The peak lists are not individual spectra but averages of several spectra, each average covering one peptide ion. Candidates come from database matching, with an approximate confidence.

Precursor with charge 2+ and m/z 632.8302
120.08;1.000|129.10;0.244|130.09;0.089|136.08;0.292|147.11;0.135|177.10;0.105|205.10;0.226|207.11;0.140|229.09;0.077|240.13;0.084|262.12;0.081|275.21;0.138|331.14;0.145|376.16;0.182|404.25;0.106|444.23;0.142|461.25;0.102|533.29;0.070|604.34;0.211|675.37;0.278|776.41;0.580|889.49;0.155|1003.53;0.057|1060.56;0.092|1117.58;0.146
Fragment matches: y1+ at 147.11 | y2+ at 275.21 | y3+ at 404.25 | y4+ at 533.29 | y6+ at 675.37 | y7+ at 776.41 | y8+ at 889.49 | y9+ at 1003.53 | y10+ at 1060.56 | y11+ at 1117.58 | b2+ at 205.10 | b3+ at 262.12 | b4+ at 376.16 | y1-H2O+ at 129.10 | y1-NH3+ at 130.09 | a2+ at 177.10 | internal GGN at 229.09 | imm(F) at 120.08
Candidate sequences:
* FGGNLTAAEEKK (99%)
Modified residues: none
Chemical formula: C55H89N15O19
Theoretical neutral mass: 1263.6459 Da
Taxon: Escherichia coli
Order not shown by the fragments: none

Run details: The origin of the sample is Escherichia coli. Fragmentation was done with HCD.